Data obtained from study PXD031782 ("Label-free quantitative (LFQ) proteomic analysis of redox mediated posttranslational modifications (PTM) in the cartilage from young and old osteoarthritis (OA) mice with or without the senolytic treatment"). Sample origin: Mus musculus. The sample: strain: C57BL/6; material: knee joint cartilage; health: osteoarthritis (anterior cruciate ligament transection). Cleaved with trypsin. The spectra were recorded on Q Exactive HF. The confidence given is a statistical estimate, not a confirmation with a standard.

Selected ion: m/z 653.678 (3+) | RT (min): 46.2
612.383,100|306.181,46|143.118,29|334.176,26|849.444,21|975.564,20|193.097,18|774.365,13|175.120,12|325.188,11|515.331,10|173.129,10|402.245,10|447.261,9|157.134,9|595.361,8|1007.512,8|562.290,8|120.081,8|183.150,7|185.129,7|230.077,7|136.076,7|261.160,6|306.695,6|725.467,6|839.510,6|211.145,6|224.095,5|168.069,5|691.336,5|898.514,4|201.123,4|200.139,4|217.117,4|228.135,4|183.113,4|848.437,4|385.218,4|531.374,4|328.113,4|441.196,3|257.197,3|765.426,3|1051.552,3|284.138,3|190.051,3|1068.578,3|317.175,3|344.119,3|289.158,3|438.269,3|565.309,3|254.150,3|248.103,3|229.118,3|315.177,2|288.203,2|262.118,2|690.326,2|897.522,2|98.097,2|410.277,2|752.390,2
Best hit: [Carbamidomethyl]-LYIDETVNDNIPLNLR
Conf.: likely, 75%
Neutral mass: 1958.012 Da
Interpreted peaks: 136.08 [immonium Y], 143.12 [a1+], 173.13 [internal TV-CO], 175.12 [y1+], 183.11 [internal TV-H2O], 183.15 [internal IP-CO], 200.14 [internal NI-CO], 201.12 [internal TV], 211.15 [internal IP], 228.14 [internal NI], 229.12 [internal ID], 230.08 [internal ND], 288.20 [y2+], 306.18 [a2+], 306.70 [y5++], 325.19 [internal NIP], 334.18 [b2+], 344.12 [internal NDN], 385.22 [y3-NH3+], 402.25 [y3+], 438.27 [internal NIPL], 447.26 [b3+], 515.33 [y4+], 562.29 [b4+], 595.36 [y5-NH3+], 612.38 [y5+], 691.34 [b5+], 725.47 [y6+], 774.37 [b6-H2O+], 839.51 [y7+], 1051.55 [y9-NH3+], 1068.58 [y9+]